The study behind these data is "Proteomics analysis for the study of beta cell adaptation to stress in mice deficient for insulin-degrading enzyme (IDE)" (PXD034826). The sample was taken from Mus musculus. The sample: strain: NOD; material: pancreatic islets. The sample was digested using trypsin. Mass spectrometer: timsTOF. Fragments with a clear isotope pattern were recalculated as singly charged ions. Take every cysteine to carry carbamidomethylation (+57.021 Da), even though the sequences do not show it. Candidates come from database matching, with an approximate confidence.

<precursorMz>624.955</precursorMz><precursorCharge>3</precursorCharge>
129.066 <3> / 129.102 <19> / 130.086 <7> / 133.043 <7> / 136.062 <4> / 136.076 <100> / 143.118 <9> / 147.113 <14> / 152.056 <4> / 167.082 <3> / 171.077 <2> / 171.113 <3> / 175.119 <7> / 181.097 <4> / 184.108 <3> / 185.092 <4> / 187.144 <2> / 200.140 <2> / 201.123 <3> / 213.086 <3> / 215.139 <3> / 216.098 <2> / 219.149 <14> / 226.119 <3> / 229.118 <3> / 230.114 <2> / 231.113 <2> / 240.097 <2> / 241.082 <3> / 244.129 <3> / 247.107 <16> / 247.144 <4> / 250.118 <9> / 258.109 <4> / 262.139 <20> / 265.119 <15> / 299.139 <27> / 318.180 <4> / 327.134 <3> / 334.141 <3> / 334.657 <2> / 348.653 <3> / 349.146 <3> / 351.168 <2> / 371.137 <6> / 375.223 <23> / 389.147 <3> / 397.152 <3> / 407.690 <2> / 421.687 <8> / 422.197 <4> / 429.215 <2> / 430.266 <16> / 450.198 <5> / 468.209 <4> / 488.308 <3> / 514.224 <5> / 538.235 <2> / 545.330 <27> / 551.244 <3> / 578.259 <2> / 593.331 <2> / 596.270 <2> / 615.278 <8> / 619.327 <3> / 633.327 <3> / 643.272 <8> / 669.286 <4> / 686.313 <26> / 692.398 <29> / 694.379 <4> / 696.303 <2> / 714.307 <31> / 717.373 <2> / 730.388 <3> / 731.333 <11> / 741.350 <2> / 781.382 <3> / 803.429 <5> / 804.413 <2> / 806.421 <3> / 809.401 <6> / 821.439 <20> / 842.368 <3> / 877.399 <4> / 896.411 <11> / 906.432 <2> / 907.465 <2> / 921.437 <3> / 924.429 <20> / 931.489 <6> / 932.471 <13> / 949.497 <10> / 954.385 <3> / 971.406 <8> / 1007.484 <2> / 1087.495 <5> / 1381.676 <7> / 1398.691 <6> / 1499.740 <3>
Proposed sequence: unknown
Neutral mass: 1871.843 Da